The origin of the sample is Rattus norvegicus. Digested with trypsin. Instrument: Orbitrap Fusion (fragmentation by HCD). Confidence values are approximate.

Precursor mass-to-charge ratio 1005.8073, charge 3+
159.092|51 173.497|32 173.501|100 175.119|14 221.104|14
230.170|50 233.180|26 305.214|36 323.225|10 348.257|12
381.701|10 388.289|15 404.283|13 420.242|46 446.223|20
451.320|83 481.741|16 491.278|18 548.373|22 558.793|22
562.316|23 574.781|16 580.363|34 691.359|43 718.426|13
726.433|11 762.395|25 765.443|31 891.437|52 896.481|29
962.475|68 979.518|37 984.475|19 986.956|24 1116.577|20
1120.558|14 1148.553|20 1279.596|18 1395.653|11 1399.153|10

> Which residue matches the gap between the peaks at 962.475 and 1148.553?
The match is tryptophan (W): gap 186.078, residue mass 186.079.

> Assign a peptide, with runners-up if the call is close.
(+304.21)-DAAEAEAWMGEQELHM(+15.99)MGQEK(+304.21)
Reliability: 95%

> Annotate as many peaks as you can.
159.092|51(imm. W) 173.497|32(?) 173.501|100(?) 175.119|14(?) 221.104|14(?)
230.170|50(?) 233.180|26(?) 305.214|36(whole tag) 323.225|10(?) 348.257|12(?)
381.701|10(?) 388.289|15(?) 404.283|13(?) 420.242|46(b_1) 446.223|20(?)
451.320|83(y_1) 481.741|16(?) 491.278|18(b_2) 548.373|22(?) 558.793|22(?)
562.316|23(b_3) 574.781|16(?) 580.363|34(y_2) 691.359|43(b_4) 718.426|13(?)
726.433|11(?) 762.395|25(b_5) 765.443|31(y_4) 891.437|52(b_6) 896.481|29(y_5)
962.475|68(b_7) 979.518|37(y_6-CH4SO) 984.475|19(precursor-CH4SO^3+) 986.956|24(b_15^2+) 1116.577|20(y_7-CH4SO)
1120.558|14(a_8) 1148.553|20(b_8) 1279.596|18(b_9) 1395.653|11(?) 1399.153|10(?)

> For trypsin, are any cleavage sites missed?
It has none.

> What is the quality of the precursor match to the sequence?
m/z (calc) = 1005.8096; error = -2.3 ppm.